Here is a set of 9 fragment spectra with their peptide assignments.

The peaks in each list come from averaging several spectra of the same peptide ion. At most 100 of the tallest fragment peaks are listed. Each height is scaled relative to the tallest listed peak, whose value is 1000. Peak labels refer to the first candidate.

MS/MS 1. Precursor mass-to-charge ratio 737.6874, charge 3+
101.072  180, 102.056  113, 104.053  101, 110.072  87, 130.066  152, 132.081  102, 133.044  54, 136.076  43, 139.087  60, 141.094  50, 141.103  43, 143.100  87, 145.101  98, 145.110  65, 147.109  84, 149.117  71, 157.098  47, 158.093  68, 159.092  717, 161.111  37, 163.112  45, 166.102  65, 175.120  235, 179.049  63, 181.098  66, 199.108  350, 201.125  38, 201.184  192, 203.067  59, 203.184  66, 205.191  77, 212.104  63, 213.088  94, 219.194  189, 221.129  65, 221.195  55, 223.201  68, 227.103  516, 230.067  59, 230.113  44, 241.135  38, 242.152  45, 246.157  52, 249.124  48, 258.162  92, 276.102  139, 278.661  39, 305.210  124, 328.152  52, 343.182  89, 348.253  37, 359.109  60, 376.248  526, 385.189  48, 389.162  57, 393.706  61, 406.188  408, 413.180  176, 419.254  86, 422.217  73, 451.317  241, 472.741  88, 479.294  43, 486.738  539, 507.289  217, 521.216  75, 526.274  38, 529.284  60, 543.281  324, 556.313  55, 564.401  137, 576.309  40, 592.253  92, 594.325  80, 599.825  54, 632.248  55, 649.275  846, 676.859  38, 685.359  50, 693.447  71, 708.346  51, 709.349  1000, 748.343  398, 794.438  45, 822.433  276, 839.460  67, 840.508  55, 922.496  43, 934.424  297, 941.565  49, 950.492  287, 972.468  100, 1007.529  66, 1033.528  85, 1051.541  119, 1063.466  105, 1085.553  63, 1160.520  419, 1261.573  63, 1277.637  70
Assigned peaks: 175.120 -> y1 +R; 246.157 -> y2 +A; 406.188 -> y3 +C[Carbamidomethyl]; 521.216 -> y4 +D; 592.253 -> y5 +A; 649.275 -> y6 +G; 748.343 -> y7 +V; 934.424 -> y8 +W; 1063.466 -> y9 +E; 1160.520 -> y10 +P; 1261.573 -> y11 +T; 376.248 -> b1 +[iTRAQ8plex]-A; 507.289 -> b2 +M; 594.325 -> b3 +S; 709.349 -> b4 +D; 822.433 -> b5 +L; 950.492 -> b6 +Q; 1051.541 -> b7 +T; 1277.637 -> b9 +PE; 158.093 -> y1-NH3; 389.162 -> y3-NH3; 632.248 -> y6-NH3; 576.309 -> b3-H2O; 1033.528 -> b7-H2O; 348.253 -> a1; 479.294 -> a2; 794.438 -> a5; 922.496 -> a6; 157.098 -> internal VG; 181.098 -> internal TP-H2O; 199.108 -> internal TP; 203.067 -> internal SD; 212.104 -> internal QT-H2O; 227.103 -> internal PE; 230.113 -> internal QT; 242.152 -> internal LQ; 328.152 -> internal TPE; 343.182 -> internal WVG; 413.180 -> internal PEW; 101.072 -> imm Q; 102.056 -> imm E; 104.053 -> imm M; 133.044 -> imm C(cam); 159.092 -> imm W; 305.210 -> cleaved tag
Possible identities:
  [iTRAQ8plex]-AMSDLQTPEWVGADC[Carbamidomethyl]AR: firm, 99%
Molecular formula: C86[13C]7H147N26[15N]O31S2
Calculated mass: 2210.0403 Da
Bond coverage: 16 of 16

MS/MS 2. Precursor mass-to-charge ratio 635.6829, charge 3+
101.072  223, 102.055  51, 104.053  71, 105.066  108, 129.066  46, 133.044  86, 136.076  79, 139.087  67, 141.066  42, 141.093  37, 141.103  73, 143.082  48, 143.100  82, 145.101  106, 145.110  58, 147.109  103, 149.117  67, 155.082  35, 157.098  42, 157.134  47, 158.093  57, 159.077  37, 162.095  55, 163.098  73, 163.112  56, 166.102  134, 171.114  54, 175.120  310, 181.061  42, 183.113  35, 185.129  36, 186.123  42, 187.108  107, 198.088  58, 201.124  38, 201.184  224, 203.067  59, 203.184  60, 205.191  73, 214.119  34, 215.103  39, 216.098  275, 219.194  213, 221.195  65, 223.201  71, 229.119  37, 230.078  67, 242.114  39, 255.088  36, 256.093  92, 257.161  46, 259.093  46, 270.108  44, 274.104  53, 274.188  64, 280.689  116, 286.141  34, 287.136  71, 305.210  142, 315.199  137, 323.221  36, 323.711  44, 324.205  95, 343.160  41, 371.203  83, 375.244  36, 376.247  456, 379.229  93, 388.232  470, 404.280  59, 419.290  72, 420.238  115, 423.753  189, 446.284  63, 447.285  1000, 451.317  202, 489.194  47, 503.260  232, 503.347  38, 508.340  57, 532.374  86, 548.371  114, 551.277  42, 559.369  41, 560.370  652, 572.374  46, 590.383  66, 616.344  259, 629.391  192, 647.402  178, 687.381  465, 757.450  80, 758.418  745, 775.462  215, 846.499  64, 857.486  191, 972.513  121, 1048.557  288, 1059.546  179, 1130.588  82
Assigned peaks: 175.120 -> y1 +R; 274.188 -> y2 +V; 388.232 -> y3 +N; 503.260 -> y4 +D; 616.344 -> y5 +L; 687.381 -> y6 +A; 758.418 -> y7 +A; 857.486 -> y8 +V; 972.513 -> y9 +D; 1059.546 -> y10 +S; 1130.588 -> y11 +A; 376.247 -> b1 +[iTRAQ8plex]-A; 447.285 -> b2 +A; 560.370 -> b3 +I; 647.402 -> b4 +S; 775.462 -> b5 +Q; 846.499 -> b6 +A; 1048.557 -> b8 +SD; 158.093 -> y1-NH3; 257.161 -> y2-NH3; 371.203 -> y3-NH3; 420.238 -> y8-H2O 2+; 629.391 -> b4-H2O; 757.450 -> b5-H2O; 419.290 -> a2; 532.374 -> a3; 141.066 -> internal AS-H2O; 143.082 -> internal AA; 157.134 -> internal AI-CO; 159.077 -> internal AS; 171.114 -> internal VA; 183.113 -> internal IS-H2O; 185.129 -> internal AI; 186.123 -> internal NV-CO; 187.108 -> internal DV-CO; 198.088 -> internal SQ-H2O; 201.124 -> internal IS; 203.067 -> internal SD; 214.119 -> internal NV; 215.103 -> internal DV; 216.098 -> internal SQ; 229.119 -> internal LD; 230.078 -> internal DN; 256.093 -> internal ASD-H2O; 274.104 -> internal ASD; 286.141 -> internal DVA; 287.136 -> internal SQA; 343.160 -> internal LDN; 101.072 -> imm Q; 305.210 -> cleaved tag
Possible identities:
  [iTRAQ8plex]-AAISQASDVAALDNVR: firm, 99%
Molecular formula: C73[13C]7H137N24[15N]O28
Calculated mass: 1904.0270 Da
Bond coverage: 15 of 15

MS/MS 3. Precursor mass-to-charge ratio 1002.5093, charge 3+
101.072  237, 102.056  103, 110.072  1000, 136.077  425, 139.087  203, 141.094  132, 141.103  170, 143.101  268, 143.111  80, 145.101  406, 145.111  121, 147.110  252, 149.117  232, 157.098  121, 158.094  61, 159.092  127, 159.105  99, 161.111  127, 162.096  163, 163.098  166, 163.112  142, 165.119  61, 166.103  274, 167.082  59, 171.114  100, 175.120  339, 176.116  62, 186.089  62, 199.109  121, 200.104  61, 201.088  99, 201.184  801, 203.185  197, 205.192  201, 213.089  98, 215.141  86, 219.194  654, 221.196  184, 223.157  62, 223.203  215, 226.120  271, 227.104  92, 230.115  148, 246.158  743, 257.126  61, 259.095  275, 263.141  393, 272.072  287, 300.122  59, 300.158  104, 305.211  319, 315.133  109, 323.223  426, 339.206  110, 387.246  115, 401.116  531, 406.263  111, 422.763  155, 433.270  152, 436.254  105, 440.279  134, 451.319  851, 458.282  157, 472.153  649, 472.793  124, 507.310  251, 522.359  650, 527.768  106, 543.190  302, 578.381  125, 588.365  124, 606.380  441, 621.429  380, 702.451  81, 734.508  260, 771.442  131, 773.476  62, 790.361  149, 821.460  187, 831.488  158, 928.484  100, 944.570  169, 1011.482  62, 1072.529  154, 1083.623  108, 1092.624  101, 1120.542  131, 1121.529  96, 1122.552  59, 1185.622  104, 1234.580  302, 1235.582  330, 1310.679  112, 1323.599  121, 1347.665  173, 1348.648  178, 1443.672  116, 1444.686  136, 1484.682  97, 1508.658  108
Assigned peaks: 451.319 -> y1 +K[iTRAQ8plex]; 522.359 -> y2 +A; 621.429 -> y3 +V; 734.508 -> y4 +L; 1083.623 -> y7 +ADY; 1323.599 -> b9; 1508.658 -> b11 +AN; 101.072 -> imm Q; 102.056 -> imm E; 136.077 -> imm Y; 305.211 -> cleaved tag
Possible identities:
  [iTRAQ8plex]-C[Pyro-carbamidomethyl]QEAAQQGYANATELADYLVAK[iTRAQ8plex]: good, 90%
Calculated mass: 3004.5062 Da
Bond coverage: 7 of 21

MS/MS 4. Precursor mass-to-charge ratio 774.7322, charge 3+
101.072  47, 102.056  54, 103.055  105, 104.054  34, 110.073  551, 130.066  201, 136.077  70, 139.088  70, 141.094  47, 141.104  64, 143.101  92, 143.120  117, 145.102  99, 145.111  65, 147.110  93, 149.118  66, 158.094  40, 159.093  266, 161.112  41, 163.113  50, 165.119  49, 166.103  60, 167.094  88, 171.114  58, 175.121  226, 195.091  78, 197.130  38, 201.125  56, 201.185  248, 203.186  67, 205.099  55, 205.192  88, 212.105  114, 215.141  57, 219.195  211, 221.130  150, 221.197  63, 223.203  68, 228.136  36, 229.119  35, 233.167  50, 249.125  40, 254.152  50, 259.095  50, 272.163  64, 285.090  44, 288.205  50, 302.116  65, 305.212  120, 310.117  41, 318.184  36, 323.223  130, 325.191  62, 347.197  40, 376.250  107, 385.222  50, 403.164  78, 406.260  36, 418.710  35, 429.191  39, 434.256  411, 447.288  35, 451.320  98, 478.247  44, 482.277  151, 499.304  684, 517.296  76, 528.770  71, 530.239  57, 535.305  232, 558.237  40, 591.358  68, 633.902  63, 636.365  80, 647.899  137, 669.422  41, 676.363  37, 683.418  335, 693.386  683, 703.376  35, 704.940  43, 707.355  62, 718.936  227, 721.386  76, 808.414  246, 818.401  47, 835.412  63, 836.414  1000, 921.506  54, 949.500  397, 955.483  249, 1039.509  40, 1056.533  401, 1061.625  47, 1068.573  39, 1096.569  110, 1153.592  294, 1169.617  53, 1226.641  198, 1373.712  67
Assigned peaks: 175.121 -> y1 +R; 288.205 -> y2 +L; 499.304 -> y4 +PN; 636.365 -> y5 +H; 693.386 -> y6 +G; 347.197 -> y6 2+; 808.414 -> y7 +D; 955.483 -> y8 +F; 478.247 -> y8 2+; 1056.533 -> y9 +T; 528.770 -> y9 2+; 1169.617 -> y10 +I; 1226.641 -> y11 +G; 1373.712 -> y12 +F; 434.256 -> b1 +[iTRAQ8plex]-E; 535.305 -> b2 +T; 721.386 -> b3 +W; 836.414 -> b4 +D; 949.500 -> b5 +L; 1096.569 -> b6 +F; 1153.592 -> b7 +G; 158.094 -> y1-NH3; 385.222 -> y3-NH3; 482.277 -> y4-NH3; 676.363 -> y6-NH3; 1039.509 -> y9-NH3; 517.296 -> b2-H2O; 703.376 -> b3-H2O; 818.401 -> b4-H2O; 406.260 -> a1; 921.506 -> a5; 1068.573 -> a6; 143.120 -> internal GI-CO; 167.094 -> internal GH-CO; 171.114 -> internal GI; 195.091 -> internal GH; 197.130 -> internal IT-H2O; 201.125 -> internal DL-CO; 205.099 -> internal FG; 212.105 -> internal PN; 215.141 -> internal IT; 221.130 -> internal TF-CO; 228.136 -> internal NL; 229.119 -> internal DL; 249.125 -> internal TF; 254.152 -> internal GIT-H2O; 272.163 -> internal GIT; 302.116 -> internal WD; 310.117 -> internal DGH; 318.184 -> internal LFG; 325.191 -> internal PNL; 403.164 -> internal TWD; 102.056 -> imm E; 110.073 -> imm H; 159.093 -> imm W; 305.212 -> cleaved tag
Possible identities:
  [iTRAQ8plex]-ETWDLFGITFDGHPNLR: firm, 99%
Molecular formula: C100[13C]7H156N27[15N]O30
Calculated mass: 2321.1747 Da
Bond coverage: 15 of 16

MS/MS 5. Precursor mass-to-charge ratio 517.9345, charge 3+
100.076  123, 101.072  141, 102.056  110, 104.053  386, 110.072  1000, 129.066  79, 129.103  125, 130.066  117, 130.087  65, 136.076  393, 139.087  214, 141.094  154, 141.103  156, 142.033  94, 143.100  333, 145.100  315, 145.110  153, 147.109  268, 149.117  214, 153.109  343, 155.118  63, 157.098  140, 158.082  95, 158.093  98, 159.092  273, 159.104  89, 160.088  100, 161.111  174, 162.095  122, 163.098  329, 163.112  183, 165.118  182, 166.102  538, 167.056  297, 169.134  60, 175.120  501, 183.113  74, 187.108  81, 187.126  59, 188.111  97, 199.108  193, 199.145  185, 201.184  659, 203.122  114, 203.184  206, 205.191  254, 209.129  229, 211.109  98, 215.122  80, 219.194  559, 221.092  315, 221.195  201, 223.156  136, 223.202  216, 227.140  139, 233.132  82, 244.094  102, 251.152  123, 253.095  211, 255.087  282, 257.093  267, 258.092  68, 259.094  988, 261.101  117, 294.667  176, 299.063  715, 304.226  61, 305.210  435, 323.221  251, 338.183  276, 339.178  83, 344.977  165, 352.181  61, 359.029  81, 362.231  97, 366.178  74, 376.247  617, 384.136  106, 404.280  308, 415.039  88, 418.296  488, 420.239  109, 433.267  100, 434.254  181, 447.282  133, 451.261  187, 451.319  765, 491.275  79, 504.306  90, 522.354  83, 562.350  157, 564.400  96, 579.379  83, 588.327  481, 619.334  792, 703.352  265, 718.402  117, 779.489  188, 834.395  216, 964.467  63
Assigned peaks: 175.120 -> y1 +R; 338.183 -> y2 +Y; 451.261 -> y3 +I; 588.327 -> y4 +H; 294.667 -> y4 2+; 703.352 -> y5 +D; 352.181 -> y5 2+; 834.395 -> y6 +M; 376.247 -> b1 +[iTRAQ8plex]-A; 447.282 -> b2 +A; 504.306 -> b3 +G; 619.334 -> b4 +D; 718.402 -> b5 +V; 964.467 -> b7 +MD; 158.093 -> y1-NH3; 244.094 -> internal AGD; 366.178 -> internal DHI; 384.136 -> internal MDH; 104.053 -> imm M; 110.072 -> imm H; 136.076 -> imm Y; 305.210 -> cleaved tag
Possible identities:
  [iTRAQ8plex]-AAGDVMDHIYR: firm, 99%
Molecular formula: C60[13C]7H106N19[15N]O20S
Calculated mass: 1550.7818 Da
Bond coverage: 10 of 10

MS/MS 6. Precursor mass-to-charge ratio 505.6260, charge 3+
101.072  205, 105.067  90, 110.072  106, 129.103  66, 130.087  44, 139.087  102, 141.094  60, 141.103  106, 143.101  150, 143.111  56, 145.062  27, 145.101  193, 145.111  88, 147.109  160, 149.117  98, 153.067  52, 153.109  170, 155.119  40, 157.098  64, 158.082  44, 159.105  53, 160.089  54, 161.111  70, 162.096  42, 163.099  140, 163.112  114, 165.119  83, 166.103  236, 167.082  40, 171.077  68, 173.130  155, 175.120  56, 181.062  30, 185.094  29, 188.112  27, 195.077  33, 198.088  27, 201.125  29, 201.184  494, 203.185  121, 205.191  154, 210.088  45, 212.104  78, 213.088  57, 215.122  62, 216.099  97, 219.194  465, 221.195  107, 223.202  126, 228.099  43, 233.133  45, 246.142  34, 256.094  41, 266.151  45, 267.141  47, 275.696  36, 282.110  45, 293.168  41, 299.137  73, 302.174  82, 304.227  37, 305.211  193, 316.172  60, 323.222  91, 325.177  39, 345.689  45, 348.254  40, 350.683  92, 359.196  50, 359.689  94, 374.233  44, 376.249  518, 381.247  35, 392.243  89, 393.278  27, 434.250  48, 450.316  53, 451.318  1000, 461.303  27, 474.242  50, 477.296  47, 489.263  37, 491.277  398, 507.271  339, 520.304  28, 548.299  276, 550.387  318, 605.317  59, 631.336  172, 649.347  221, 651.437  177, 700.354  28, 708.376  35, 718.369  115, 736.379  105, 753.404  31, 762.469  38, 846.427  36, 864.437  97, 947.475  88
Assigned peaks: 451.318 -> y1 +K[iTRAQ8plex]; 550.387 -> y2 +V; 275.696 -> y2 2+; 651.437 -> y3 +T; 376.249 -> b1 +[iTRAQ8plex]-A; 491.277 -> b2 +N[Deamidated]; 548.299 -> b3 +G; 649.347 -> b4 +T; 736.379 -> b5 +S; 864.437 -> b6 +Q; 762.469 -> y4-NH3; 381.247 -> y4-H2O 2+; 631.336 -> b4-H2O; 718.369 -> b5-H2O; 846.427 -> b6-H2O; 947.475 -> b7-H2O; 348.254 -> a1; 520.304 -> a3; 708.376 -> a5; 101.072 -> imm Q; 305.211 -> cleaved tag
Possible identities:
  [iTRAQ8plex]-AN[Deamidated]GTSQTVK[iTRAQ8plex]: firm, 99%
Molecular formula: C50[13C]14H111N17[15N]2O22
Calculated mass: 1513.8561 Da
Bond coverage: 8 of 8

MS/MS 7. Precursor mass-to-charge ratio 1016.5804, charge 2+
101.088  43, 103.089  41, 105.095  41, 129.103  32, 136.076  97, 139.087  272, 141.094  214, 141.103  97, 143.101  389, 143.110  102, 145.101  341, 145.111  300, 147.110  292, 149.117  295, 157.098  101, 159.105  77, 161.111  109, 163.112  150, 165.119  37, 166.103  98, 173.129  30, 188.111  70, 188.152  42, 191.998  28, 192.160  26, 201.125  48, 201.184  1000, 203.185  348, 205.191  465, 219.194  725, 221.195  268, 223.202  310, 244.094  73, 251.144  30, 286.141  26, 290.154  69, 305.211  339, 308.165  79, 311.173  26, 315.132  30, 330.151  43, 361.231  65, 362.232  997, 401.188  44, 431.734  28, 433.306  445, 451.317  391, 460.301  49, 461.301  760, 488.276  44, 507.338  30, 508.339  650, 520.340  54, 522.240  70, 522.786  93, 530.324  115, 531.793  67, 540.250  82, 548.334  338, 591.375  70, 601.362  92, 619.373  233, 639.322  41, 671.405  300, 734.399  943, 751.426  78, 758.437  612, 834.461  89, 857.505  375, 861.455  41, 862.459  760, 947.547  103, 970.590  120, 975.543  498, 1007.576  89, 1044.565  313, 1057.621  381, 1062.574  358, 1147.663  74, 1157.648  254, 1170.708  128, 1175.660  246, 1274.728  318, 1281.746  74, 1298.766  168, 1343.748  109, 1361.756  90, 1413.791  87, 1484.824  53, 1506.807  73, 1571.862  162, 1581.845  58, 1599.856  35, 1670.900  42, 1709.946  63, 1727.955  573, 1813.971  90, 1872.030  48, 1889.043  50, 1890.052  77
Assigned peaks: 451.317 -> y1 +K[iTRAQ8plex]; 508.339 -> y2 +G; 671.405 -> y3 +Y; 758.437 -> y4 +S; 857.505 -> y5 +V; 970.590 -> y6 +I; 1057.621 -> y7 +S; 1170.708 -> y8 +I; 1298.766 -> y9 +Q; 1413.791 -> y10 +D; 1484.824 -> y11 +A; 1571.862 -> y12 +S; 362.232 -> b1 +[iTRAQ8plex]-G; 461.301 -> b2 +V; 548.334 -> b3 +S; 619.373 -> b4 +A; 734.399 -> b5 +D; 862.459 -> b6 +Q; 975.543 -> b7 +I; 1062.574 -> b8 +S; 1175.660 -> b9 +I; 1274.728 -> b10 +V; 1361.756 -> b11 +S; 1581.845 -> b13 +YG; 1281.746 -> y9-NH3; 530.324 -> b3-H2O; 601.362 -> b4-H2O; 1044.565 -> b8-H2O; 1157.648 -> b9-H2O; 1343.748 -> b11-H2O; 1506.807 -> b12-H2O; 433.306 -> a2; 520.340 -> a3; 591.375 -> a4; 834.461 -> a6; 947.547 -> a7; 1147.663 -> a9; 1007.576 -> precursor-H2O 2+; 173.129 -> internal IS-CO; 201.125 -> internal IS; 244.094 -> internal DQ; 315.132 -> internal ADQ; 136.076 -> imm Y; 305.211 -> cleaved tag
Possible identities:
  [iTRAQ8plex]-GVSADQISIVSYGK[iTRAQ8plex]: firm, 99%
Molecular formula: C76[13C]14H150N22[15N]2O28
Calculated mass: 2031.1462 Da
Bond coverage: 13 of 13

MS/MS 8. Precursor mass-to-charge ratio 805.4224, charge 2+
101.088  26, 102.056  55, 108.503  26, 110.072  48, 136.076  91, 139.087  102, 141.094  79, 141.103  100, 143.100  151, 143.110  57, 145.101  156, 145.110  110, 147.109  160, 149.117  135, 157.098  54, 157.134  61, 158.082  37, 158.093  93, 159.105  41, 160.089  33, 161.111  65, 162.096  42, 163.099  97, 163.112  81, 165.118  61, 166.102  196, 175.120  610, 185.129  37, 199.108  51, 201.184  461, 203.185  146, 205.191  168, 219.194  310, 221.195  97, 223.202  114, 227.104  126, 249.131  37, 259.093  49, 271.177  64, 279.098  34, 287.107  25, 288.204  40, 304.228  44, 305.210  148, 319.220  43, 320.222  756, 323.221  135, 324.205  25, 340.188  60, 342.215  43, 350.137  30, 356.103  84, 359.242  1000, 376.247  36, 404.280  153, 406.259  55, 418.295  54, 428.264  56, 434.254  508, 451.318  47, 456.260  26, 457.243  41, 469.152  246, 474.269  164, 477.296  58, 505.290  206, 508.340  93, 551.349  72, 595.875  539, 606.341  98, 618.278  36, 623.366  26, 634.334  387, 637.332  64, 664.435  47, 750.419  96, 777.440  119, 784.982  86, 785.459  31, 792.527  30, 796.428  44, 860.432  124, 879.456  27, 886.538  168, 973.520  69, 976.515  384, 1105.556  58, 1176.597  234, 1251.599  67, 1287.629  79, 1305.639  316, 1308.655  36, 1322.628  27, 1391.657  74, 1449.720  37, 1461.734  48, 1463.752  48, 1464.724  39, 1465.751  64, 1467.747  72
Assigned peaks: 175.120 -> y1 +R; 288.204 -> y2 +I; 359.242 -> y3 +A; 474.269 -> y4 +N[Deamidated]; 637.332 -> y5 +Y; 750.419 -> y6 +I; 879.456 -> y7 +E; 976.515 -> y8 +P; 1105.556 -> y9 +E; 1176.597 -> y10 +A; 434.254 -> b1 +[iTRAQ8plex]-E; 505.290 -> b2 +A; 634.334 -> b3 +E; 860.432 -> b5 +PE; 973.520 -> b6 +I; 1251.599 -> b8 +YN[Deamidated]; 1322.628 -> b9 +A; 158.093 -> y1-NH3; 271.177 -> y2-NH3; 342.215 -> y3-NH3; 456.260 -> y4-H2O; 457.243 -> y4-NH3; 406.259 -> a1; 477.296 -> a2; 606.341 -> a3; 796.428 -> precursor-H2O 2+; 157.134 -> internal AI-CO; 185.129 -> internal AI; 199.108 -> internal EP-CO; 227.104 -> internal EP; 279.098 -> internal YN[Deamidated]; 340.188 -> internal PEI; 350.137 -> internal YN[Deamidated]A; 618.278 -> internal PEIYN[Deamidated]; 102.056 -> imm E; 136.076 -> imm Y; 305.210 -> cleaved tag
Possible identities:
  [iTRAQ8plex]-EAEPEIYN[Deamidated]AIR: firm, 99%
Molecular formula: C64[13C]7H112N17[15N]O24
Calculated mass: 1608.8302 Da
Bond coverage: 10 of 10

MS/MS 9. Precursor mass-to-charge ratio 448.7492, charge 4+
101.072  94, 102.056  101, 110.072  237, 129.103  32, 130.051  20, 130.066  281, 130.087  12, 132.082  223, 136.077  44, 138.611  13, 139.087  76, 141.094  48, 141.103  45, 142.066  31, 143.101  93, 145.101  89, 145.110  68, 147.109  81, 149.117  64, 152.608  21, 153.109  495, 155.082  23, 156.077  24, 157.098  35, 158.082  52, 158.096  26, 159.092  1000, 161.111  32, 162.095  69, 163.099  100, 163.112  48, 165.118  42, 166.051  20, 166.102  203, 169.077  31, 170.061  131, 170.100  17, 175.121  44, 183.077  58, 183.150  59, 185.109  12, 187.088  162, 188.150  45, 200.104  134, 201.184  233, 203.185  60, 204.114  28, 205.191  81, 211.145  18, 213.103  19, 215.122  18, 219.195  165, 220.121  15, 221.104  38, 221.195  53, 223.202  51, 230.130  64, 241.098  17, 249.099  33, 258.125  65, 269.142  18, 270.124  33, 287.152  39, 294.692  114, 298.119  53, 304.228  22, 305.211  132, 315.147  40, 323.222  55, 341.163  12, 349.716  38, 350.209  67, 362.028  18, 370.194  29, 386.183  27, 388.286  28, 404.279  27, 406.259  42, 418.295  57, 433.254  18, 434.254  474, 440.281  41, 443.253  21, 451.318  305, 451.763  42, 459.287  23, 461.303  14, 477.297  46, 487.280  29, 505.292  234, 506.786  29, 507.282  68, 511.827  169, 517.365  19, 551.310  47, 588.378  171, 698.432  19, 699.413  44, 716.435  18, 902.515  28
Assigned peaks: 451.318 -> y1 +K[iTRAQ8plex]; 588.378 -> y2 +H; 294.692 -> y2 2+; 716.435 -> y3 +Q; 902.515 -> y4 +W; 451.763 -> y4 2+; 551.310 -> y6 2+ +AQ; 434.254 -> b1 +[iTRAQ8plex]-E; 505.292 -> b2 +A; 698.432 -> y3-H2O; 699.413 -> y3-NH3; 350.209 -> y3-NH3 2+; 507.282 -> y5-NH3 2+; 487.280 -> b2-H2O; 406.259 -> a1; 477.297 -> a2; 386.183 -> internal WAQ; 101.072 -> imm Q; 102.056 -> imm E; 110.072 -> imm H; 159.092 -> imm W; 305.211 -> cleaved tag
Possible identities:
  [iTRAQ8plex]-EAWAQWQHK[iTRAQ8plex]: firm, 99%
Molecular formula: C69[13C]14H122N22[15N]2O20
Calculated mass: 1790.9678 Da
Bond coverage: 7 of 8

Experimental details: The sample was prepared from Escherichia coli. Peptide fragmentation: HCD.